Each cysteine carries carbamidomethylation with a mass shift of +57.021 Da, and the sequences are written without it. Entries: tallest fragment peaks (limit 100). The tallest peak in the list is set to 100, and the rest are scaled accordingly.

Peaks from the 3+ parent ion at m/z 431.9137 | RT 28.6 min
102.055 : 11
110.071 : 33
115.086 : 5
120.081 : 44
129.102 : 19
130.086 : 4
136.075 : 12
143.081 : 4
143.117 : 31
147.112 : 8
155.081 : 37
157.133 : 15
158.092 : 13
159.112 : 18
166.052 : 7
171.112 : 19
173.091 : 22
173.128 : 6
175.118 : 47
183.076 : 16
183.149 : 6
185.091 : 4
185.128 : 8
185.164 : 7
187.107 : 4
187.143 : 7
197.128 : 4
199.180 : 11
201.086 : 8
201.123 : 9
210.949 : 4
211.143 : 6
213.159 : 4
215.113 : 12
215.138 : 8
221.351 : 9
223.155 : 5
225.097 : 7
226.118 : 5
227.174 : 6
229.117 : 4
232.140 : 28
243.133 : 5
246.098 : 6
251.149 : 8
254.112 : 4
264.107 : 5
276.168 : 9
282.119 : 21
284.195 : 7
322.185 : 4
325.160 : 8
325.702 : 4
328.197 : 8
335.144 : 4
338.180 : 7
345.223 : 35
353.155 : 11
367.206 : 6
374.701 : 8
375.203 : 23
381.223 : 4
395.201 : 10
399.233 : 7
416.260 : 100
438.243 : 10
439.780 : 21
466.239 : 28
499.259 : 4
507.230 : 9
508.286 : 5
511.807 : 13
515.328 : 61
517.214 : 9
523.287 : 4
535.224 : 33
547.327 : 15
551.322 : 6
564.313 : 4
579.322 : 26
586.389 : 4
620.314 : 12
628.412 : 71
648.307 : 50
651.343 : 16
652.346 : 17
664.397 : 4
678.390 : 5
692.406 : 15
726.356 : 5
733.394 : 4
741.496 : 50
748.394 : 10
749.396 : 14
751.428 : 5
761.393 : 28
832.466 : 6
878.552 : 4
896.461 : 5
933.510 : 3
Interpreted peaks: y1 (175.118) | y2 (232.140) | y3 (345.223) | y4 (416.260) | y5 (515.328) | y6 (628.412) | y7 (741.496) | y8 (878.552) | y8++ (439.780) | y10++ (511.807) | y11++ (547.327) | b2 (201.086) | y1-NH3 (158.092) | y2-NH3 (215.113) | y3-NH3 (328.197) | y4-NH3 (399.233) | b2-H2O (183.076) | b3-H2O (254.112) | b6-H2O (535.224) | b7-H2O (648.307) | b8-H2O (761.393) | a1 (102.055) | a2 (173.091) | internal AA-CO (115.086) | internal AA (143.081) | internal VA-CO (143.117) | internal AL-CO (157.133) | internal VA (171.112) | internal AL (185.128) | internal LV-CO (185.164) | internal LL-CO (199.180) | internal LV (213.159) | internal HL-CO (223.155) | internal SH (225.097) | internal LL (227.174) | internal HL (251.149) | internal GSH-H2O (264.107) | internal GSH (282.119) | internal LVA (284.195) | internal SHL (338.180) | internal AGSH (353.155) | internal GSHL (395.201) | Imm-H (110.071)
Best candidate: EAAGSHLLVALGR
Match confidence: almost certain, 99%
Next best: none
Modified residues: none; Formula: C56H96N18O17; Theoretical neutral mass: 1292.7201 Da; Explained intensity: 62%; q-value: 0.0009; Observed mass: 1292.719 Da

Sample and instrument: The protein sample was treated with trypsin for digestion.